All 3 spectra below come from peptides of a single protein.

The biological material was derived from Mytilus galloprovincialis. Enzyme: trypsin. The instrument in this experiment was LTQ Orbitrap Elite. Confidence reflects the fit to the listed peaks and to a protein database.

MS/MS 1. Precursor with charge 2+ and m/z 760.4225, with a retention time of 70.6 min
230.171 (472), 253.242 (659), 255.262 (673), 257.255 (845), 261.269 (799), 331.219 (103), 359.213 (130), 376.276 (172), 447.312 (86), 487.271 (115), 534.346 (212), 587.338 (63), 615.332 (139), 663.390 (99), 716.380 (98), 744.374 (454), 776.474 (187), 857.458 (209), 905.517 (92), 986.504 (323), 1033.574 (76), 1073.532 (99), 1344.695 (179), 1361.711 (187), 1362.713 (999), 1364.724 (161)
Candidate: (tmt)-EQQELESAK(tmt)
Estimated confidence: 99%
Ions assigned:
230.17 → intact tag
331.22 → a1
359.21 → b1
376.28 → y1
447.31 → y2
487.27 → b2
534.35 → y3
587.34 → a3
615.33 → b3
663.39 → y4
716.38 → a4
744.37 → b4
776.47 → y5
857.46 → b5
905.52 → y6
986.50 → b6
1033.57 → y7
1073.53 → b7

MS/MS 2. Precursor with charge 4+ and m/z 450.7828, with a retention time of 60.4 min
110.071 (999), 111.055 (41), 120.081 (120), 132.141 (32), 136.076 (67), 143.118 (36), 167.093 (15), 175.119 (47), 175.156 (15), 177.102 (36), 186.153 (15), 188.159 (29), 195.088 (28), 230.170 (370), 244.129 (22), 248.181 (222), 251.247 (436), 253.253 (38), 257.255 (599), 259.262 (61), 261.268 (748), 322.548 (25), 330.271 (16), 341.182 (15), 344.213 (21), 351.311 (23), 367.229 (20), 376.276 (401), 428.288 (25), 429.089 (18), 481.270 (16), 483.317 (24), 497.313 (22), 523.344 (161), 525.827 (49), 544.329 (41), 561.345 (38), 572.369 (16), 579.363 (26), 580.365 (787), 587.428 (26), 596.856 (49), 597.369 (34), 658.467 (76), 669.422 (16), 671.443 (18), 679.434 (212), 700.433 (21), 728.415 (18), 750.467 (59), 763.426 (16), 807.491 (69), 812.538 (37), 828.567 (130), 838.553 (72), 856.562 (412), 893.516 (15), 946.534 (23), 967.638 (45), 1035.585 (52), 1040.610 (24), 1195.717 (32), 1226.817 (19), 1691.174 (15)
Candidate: (tmt)-K(tmt)APTHGAVGFK(tmt)
Estimated confidence: 99%
Ions assigned:
110.07 → imm. H
120.08 → imm. F
167.09 → int HG-CO
195.09 → int HG
230.17 → intact tag
367.23 → y5-NH3 2+
376.28 → y1
497.31 → b5 2+
523.34 → y2
525.83 → b6 2+
561.35 → b7 2+
580.37 → y3
587.43 → b1
658.47 → b2
679.43 → y4
750.47 → y5
807.49 → y6
828.57 → a4
838.55 → b4-H2O
856.56 → b4

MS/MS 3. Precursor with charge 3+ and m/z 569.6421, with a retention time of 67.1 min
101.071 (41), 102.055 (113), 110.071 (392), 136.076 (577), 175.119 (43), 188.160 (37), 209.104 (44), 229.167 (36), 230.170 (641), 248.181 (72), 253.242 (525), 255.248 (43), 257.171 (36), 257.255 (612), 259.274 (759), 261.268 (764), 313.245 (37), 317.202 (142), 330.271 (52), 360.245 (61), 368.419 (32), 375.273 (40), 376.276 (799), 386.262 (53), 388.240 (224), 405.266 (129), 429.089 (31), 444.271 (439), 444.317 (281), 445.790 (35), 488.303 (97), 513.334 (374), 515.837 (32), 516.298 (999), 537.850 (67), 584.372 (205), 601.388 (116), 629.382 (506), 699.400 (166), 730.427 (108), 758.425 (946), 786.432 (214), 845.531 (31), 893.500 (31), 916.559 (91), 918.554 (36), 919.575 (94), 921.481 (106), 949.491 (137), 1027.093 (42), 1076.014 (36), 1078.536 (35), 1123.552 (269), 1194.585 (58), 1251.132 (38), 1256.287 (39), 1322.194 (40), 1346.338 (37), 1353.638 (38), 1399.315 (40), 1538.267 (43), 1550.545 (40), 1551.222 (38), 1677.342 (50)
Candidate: (tmt)-SAQLEYSDAHK(tmt)
Estimated confidence: 99%
Ions assigned:
101.07 → imm. Q
102.06 → imm. E
110.07 → imm. H
136.08 → imm. Y
209.10 → int AH
230.17 → intact tag
257.17 → y2 2+
317.20 → b1
360.25 → a2
376.28 → y1
388.24 → b2
488.30 → a3
513.33 → y2
516.30 → b3
584.37 → y3
601.39 → a4
629.38 → b4
699.40 → y4
730.43 → a5
758.43 → b5
786.43 → y5
921.48 → b6
949.49 → y6
1078.54 → y7
1123.55 → b8
1194.59 → b9

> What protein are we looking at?
26S proteasome regulatory subunit RPN3 (MGAL_10B088474, A0A8B6GHX0).

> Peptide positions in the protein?
SAQLEYSDAHK (303-313), KAPTHGAVGFK (321-331), EQQELESAK (521-529).

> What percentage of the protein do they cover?
Coverage = 31/540 residues = 6%.